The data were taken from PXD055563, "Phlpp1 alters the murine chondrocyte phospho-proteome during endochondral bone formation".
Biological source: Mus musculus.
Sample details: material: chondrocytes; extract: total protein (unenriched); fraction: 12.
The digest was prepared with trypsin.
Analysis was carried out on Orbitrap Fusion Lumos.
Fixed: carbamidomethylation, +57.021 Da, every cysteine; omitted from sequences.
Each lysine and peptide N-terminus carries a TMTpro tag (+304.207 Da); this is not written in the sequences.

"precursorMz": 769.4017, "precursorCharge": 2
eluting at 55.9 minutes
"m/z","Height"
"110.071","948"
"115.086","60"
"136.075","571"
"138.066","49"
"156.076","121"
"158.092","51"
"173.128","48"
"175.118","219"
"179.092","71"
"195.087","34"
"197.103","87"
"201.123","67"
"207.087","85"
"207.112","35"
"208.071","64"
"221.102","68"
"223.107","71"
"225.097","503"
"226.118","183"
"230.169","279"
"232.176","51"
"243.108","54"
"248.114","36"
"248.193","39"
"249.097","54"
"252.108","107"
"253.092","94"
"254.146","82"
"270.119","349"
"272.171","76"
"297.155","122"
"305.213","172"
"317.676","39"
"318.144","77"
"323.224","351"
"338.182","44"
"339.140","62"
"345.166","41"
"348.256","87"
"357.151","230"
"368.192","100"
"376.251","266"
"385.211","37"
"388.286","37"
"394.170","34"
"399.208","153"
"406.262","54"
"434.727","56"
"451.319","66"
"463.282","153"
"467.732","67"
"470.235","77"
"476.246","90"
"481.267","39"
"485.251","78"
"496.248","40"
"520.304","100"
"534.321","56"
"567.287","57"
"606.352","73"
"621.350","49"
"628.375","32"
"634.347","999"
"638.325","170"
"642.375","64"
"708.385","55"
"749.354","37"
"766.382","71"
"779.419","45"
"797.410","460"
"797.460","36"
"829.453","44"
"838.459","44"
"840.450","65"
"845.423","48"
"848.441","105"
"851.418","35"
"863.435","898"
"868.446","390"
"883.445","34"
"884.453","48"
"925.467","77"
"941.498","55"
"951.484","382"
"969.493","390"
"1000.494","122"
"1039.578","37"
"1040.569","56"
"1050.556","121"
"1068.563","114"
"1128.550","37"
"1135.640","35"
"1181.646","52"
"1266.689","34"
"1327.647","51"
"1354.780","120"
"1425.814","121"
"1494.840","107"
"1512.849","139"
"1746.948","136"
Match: ASGNYATVISHN (prob. 99%)
Mods: only the fixed ones
Molecular formula: C60[13C]7H105N17[15N]2O22
Calculated monoisotopic mass: 1536.7857 Da
Mass error: +2.0 ppm
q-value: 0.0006
Neutral mass: 1536.789 Da
Assigned peaks:
  110.071 immonium H
  136.075 immonium Y
  173.128 internal-TV-CO
  197.103 internal-SH-CO
  201.123 internal-TV
  207.087 internal-SH-H2O
  225.097 internal-SH
  252.108 y2-H2O+
  253.092 y2-NH3+
  270.119 y2+
  305.213 whole tag
  338.182 internal-ISH
  339.140 y3-H2O+
  348.256 a1+
  357.151 y3+
  376.251 b1+
  463.282 b2+
  470.235 y4+
  520.304 b3+
  606.352 a4+
  634.347 b4+
  797.410 b5+
  840.450 a6+
  851.418 b6-NH3+
  868.446 b6+
  941.498 a7+
  951.484 b7-H2O+
  969.493 b7+
  1040.569 a8+
  1050.556 b8-H2O+
  1068.563 b8+
  1181.646 b9+